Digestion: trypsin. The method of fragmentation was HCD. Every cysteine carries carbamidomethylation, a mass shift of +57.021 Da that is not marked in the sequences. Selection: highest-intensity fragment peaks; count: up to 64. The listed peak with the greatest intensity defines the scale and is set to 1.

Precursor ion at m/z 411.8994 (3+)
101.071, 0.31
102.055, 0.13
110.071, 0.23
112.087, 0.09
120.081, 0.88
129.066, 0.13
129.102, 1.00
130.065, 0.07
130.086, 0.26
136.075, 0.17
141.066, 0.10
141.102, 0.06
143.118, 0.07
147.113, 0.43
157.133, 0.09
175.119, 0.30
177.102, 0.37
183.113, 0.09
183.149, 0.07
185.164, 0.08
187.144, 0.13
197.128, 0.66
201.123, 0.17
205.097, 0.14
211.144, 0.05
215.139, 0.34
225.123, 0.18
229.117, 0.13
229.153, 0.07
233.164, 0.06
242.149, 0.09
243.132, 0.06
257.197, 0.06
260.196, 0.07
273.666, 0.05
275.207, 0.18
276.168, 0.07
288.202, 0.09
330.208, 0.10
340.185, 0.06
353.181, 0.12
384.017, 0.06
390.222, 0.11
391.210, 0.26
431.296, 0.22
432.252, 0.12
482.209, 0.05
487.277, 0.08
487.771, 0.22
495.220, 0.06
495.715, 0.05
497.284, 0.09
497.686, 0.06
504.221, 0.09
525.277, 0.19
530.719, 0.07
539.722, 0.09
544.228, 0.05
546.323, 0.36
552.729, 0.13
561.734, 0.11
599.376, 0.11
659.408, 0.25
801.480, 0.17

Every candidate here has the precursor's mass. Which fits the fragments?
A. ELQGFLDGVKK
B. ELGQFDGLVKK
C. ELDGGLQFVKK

Which one? A, ELQGFLDGVKK. Matched b and y fragment ions: 9 for A, 5 for B and 3 for C.

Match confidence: very high, 99%
Peaks accounted for: immonium Q 101.071 | a1 102.055 | immonium F 120.081 | y1-H2O 129.102 | y1-NH3 130.086 | y1 147.113 | a2 215.139 | b2-H2O 225.123 | b2 243.132 | y2-H2O 257.197 | y5²⁺ 273.666 | y2 275.207 | y6²⁺ 330.208 | b3-H2O 353.181 | y4 431.296 | y8²⁺ 432.252 | y9-H2O²⁺ 487.277 | y9-NH3²⁺ 487.771 | y5 546.323 | y6 659.408